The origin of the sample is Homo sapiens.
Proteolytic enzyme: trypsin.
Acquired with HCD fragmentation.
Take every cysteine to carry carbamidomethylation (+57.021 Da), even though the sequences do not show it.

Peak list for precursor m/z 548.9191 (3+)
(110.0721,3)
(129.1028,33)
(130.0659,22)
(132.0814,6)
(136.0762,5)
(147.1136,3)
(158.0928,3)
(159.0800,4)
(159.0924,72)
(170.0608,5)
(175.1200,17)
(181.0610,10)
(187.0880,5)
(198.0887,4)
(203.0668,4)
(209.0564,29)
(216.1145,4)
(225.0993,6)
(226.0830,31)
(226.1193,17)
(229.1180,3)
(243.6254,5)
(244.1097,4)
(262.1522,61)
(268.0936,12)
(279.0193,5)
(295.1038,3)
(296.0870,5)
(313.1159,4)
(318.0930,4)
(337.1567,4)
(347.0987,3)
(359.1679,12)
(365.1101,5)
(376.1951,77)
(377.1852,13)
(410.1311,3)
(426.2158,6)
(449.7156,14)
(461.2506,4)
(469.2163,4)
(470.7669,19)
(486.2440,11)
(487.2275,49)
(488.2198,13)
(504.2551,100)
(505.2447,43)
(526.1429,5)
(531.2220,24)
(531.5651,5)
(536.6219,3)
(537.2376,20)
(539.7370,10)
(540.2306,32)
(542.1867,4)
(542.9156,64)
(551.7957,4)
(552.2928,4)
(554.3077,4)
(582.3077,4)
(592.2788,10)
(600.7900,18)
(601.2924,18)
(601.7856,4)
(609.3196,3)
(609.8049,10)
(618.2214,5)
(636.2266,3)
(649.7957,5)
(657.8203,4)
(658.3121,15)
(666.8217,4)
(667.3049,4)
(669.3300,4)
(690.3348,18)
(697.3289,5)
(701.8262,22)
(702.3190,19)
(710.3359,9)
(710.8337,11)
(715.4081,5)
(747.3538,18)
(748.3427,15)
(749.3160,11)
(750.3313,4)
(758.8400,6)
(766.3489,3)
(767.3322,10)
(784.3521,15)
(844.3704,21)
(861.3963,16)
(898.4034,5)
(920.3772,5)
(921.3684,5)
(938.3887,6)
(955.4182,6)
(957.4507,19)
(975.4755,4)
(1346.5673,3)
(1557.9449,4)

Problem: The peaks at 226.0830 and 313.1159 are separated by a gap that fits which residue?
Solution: Gap 87.0329: serine (S), residue mass 87.0320.

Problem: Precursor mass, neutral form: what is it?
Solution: Using (m/z − 1.00728) × 3, the mass is 1643.735 Da.

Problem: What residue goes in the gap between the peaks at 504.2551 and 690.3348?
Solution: Here the gap is 186.0797, a match for tryptophan (W) with its residue mass of 186.0793.

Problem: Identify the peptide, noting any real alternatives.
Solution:
* [-17.0265]-QNSDDKLNGWQNSR - confident

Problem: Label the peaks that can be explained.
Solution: 175.1200 y1, 262.1522 y2, 376.1951 y3, 504.2551 y4, 690.3348 y5, 747.3538 y6, 861.3963 y7, 551.7957 y9++, 666.8217 y11++, 710.3359 y12++, 226.0830 b2, 313.1159 b3, 784.3521 b7, 898.4034 b8, 955.4182 b9, 158.0928 y1-NH3, 359.1679 y3-NH3, 486.2440 y4-H2O, 487.2275 y4-NH3, 243.6254 y4-H2O++, 337.1567 y5-NH3++, 844.3704 y7-NH3, 957.4507 y8-NH3, 600.7900 y10-NH3++, 657.8203 y11-H2O++, 658.3121 y11-NH3++, 701.8262 y12-NH3++, 758.8400 y13-NH3++, 209.0564 b2-NH3, 295.1038 b3-H2O, 296.0870 b3-NH3, 410.1311 b4-H2O, 526.1429 b5-NH3, 766.3489 b7-H2O, 767.3322 b7-NH3, 938.3887 b9-NH3, 198.0887 a2, 542.9156 precursor-H2O+++, 203.0668 internal-SD, 216.1145 internal-GW-CO, 244.1097 internal-GW, 318.0930 internal-SDD, 159.0924 imm(W), 552.2928 y9++ M+1, 601.2924 y10-NH3++ M+1, 710.8337 y12++ M+1

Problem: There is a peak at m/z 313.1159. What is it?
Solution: That peak, m/z 313.1159, is b3: the first 3 residues (QNS), charge 1+.

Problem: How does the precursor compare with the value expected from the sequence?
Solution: Calculation gives m/z 548.9169, hence an error of +4.0 ppm.